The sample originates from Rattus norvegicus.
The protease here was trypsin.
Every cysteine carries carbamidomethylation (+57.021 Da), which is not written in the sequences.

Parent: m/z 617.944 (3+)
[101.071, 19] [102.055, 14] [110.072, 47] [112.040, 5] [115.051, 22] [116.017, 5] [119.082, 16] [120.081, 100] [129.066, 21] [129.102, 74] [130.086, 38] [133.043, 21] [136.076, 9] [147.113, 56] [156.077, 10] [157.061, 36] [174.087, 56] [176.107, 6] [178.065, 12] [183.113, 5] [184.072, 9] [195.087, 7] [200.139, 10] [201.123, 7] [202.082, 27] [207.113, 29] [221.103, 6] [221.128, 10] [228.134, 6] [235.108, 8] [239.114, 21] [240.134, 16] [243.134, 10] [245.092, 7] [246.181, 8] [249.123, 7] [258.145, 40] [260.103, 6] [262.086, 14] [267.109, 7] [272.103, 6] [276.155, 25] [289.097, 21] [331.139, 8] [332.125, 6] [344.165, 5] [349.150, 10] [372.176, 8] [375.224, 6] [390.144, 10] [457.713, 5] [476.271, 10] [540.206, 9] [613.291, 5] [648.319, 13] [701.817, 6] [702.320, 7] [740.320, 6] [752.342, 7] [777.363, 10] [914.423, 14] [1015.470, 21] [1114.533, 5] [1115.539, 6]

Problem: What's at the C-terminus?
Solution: Lysine, symbol K.

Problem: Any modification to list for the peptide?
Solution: Yes, as follows: deamidation on N12.

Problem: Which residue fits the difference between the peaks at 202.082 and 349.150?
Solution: Here the gap is 147.068, a match for phenylalanine (F) with its residue mass of 147.068.

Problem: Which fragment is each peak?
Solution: y1 +K = 147.113 | y2 +E = 276.155 | y3 +V = 375.224 | y4 +T = 476.271 | y6 +GN[+0.9840] = 648.319 | y7 +E = 777.363 | y8 +H = 914.423 | y8++ = 457.713 | y9 +T = 1015.470 | y10 +V = 1114.533 | y12++ +CQ = 701.817 | y13++ +T = 752.342 | b2 +NS = 202.082 | b3 +F = 349.150 | y1-H2O = 129.102 | y1-NH3 = 130.086 | y2-H2O = 258.145 | y11-NH3++ = 613.291 | b2-H2O = 184.072 | b3-H2O = 331.139 | b3-NH3 = 332.125 | a2 = 174.087 | int VT-H2O = 183.113 | int QV-CO = 200.139 | int VT = 201.123 | int SF-CO = 207.113 | int TH-H2O = 221.103 | int FT-CO = 221.128 | int QV = 228.134 | int SF = 235.108 | int TH = 239.114 | int FT = 249.123 | int TC = 262.086 | int HE = 267.109 | int CQ = 289.097 | int TCQ = 390.144 | Imm-Q = 101.071 | Imm-E = 102.055 | Imm-H = 110.072 | Imm-F = 120.081 | Imm-C(cam) = 133.043 | y12++ iso1 = 702.320 | y10 iso1 = 1115.539

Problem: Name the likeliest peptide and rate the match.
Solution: NSFTCQVTHEGN[+0.9840]TVEK (0.98)

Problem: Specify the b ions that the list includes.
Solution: b2 and b3.

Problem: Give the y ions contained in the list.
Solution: y1, y2, y3, y4, y6, y7, y8, y9, y10, y12 and y13.

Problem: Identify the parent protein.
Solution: Ig lambda-2 chain C region (P20767), residues 81 to 96; it is shared, with other genes numbering 1.

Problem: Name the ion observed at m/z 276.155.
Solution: m/z 276.155 corresponds to y2, i.e. the last 2 residues (EK), charge 1+.